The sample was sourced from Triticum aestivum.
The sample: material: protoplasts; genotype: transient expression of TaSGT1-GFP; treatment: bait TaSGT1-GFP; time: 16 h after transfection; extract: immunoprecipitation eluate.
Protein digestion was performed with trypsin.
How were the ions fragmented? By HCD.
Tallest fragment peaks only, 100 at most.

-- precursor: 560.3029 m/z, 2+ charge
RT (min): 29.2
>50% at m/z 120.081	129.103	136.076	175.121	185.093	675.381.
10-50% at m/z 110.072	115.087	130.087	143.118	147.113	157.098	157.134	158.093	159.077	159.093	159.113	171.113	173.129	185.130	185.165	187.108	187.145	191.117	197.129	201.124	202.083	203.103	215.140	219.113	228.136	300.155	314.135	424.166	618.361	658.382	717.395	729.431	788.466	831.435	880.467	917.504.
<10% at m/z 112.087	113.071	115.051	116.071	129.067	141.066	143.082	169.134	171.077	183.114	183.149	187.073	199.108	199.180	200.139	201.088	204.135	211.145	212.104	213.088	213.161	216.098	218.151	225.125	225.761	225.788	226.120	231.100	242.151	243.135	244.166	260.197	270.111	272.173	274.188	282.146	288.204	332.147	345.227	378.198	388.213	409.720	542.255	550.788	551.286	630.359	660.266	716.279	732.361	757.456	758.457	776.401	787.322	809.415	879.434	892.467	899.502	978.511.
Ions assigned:
175.121 y1
274.188 y2
618.361 y6
675.381 y7
788.466 y8
917.504 y9
203.103 b2
332.147 b3
158.093 y1-NH3
899.502 y9-H2O
185.093 b2-H2O
314.135 b3-H2O
202.083 int GGS
228.136 int LGG
282.146 int ELG-H2O
300.155 int ELG
112.087 immonium R-NH3
Putative IDs:
1. TTELGGSLSVR: near certain
Formula: C46H82N14O18
Calculated mass: 1118.5932 Da
Precursor mass error: -1.7 ppm
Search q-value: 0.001